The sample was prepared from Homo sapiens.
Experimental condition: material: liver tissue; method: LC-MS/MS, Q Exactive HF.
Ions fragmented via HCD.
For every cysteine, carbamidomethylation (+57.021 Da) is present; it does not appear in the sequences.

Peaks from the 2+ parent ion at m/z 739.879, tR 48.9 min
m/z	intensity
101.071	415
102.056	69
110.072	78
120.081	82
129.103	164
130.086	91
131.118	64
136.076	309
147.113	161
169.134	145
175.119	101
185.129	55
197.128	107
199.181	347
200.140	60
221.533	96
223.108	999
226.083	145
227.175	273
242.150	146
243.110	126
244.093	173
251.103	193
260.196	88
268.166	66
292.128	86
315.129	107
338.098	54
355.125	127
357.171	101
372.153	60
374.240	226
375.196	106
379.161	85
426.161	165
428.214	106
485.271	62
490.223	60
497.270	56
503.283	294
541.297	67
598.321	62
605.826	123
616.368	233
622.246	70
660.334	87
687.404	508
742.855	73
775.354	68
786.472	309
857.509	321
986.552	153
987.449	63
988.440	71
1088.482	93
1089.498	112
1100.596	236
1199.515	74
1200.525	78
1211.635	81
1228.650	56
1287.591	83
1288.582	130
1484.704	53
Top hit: SYQNEAVAIENIK
Estimated probability: 0.99
Next best: n/a
Mods: none; Calculated monoisotopic mass: 1477.7413 Da; Backbone bonds with an ion: 11 of 12; From protein: Microsomal triglyceride transfer protein large subunit (MTTP, P55157); Neutral mass: 1477.743 Da; Stretches of unproven order: S1-Y2
Fragment ions: 101.07 is imm Q, 102.06 is imm E, 129.10 is y1-H2O, 130.09 is y1-NH3, 136.08 is imm Y, 147.11 is y1, 185.13 is int AI, 223.11 is a2, 226.08 is int NE-H2O, 242.15 is int AVA, 243.11 is int QN, 244.09 is int NE, 251.10 is b2, 260.20 is y2, 292.13 is int YQ, 315.13 is int NEA, 372.15 is int QNE, 374.24 is y3, 379.16 is b3, 428.21 is int AIEN, 485.27 is y4-H2O, 503.28 is y4, 605.83 is y11-H2O(2+), 616.37 is y5, 622.25 is b5, 687.40 is y6, 786.47 is y7, 857.51 is y8, 986.55 is y9, 1088.48 is b10-NH3, 1100.60 is y10, 1211.64 is y11-NH3, 1228.65 is y11